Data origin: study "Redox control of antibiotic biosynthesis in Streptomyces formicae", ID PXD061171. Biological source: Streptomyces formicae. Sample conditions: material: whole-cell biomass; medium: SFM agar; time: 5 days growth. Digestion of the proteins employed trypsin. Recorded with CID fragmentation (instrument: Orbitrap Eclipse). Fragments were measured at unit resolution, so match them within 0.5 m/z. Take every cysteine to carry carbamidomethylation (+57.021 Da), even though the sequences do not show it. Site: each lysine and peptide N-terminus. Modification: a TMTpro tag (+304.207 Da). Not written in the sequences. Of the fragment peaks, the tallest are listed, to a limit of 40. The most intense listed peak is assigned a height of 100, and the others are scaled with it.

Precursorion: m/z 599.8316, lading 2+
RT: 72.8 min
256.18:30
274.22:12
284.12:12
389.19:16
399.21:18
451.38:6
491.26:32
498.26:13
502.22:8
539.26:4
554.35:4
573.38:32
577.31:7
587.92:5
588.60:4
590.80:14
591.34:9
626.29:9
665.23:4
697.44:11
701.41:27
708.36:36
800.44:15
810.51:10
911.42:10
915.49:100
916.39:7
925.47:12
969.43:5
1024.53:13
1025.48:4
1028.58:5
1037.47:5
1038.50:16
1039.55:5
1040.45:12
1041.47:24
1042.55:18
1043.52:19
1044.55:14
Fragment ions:
708.36	y5
491.26	b2 +AD
911.42	b5 +FCL
1024.53	b6 +I
590.80	parent-18(2+)
1025.48	b6 13C
Best candidate: ADFCLIR
P(correct): 0.90
Formula: C47[13C]7H88N12[15N]2O14S; Mass error: -1.2 ppm; Cleavages seen: 3 of 6; Order not fixed by the main ion series: A1-D2, F3-L5